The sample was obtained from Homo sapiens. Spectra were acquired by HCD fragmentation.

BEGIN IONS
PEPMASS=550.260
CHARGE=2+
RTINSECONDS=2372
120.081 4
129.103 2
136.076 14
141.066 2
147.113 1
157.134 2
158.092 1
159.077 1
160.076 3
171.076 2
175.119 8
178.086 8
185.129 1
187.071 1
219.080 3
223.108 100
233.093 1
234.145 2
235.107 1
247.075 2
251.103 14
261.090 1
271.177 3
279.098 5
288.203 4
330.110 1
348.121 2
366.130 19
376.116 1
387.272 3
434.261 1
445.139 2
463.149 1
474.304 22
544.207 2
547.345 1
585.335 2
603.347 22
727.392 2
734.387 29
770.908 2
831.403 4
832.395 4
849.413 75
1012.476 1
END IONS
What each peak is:
175.119 y1 +R
288.203 y2 +L
387.272 y3 +V
474.304 y4 +S
603.347 y5 +E
734.387 y6 +M
849.413 y7 +D
1012.476 y8 +Y
251.103 b2 +SY
366.130 b3 +D
158.092 y1-NH3
271.177 y2-NH3
585.335 y5-H2O
831.403 y7-H2O
832.395 y7-NH3
233.093 b2-H2O
348.121 b3-H2O
223.108 a2
219.080 internal-DM-CO
247.075 internal-DM
261.090 internal-ME
279.098 internal-YD
376.116 internal-DME
463.149 internal-DMES
136.076 Y immonium
Best candidate: SYDMESVLR (confident, 99%)
Formula: C46H74N12O17S; Intensity explained: 89%; Backbone bonds with an ion: 8 of 8; From protein: Serpin B6 (SERPINB6, P35237); Observed mass: 1098.505 Da; Order not shown by the fragments: none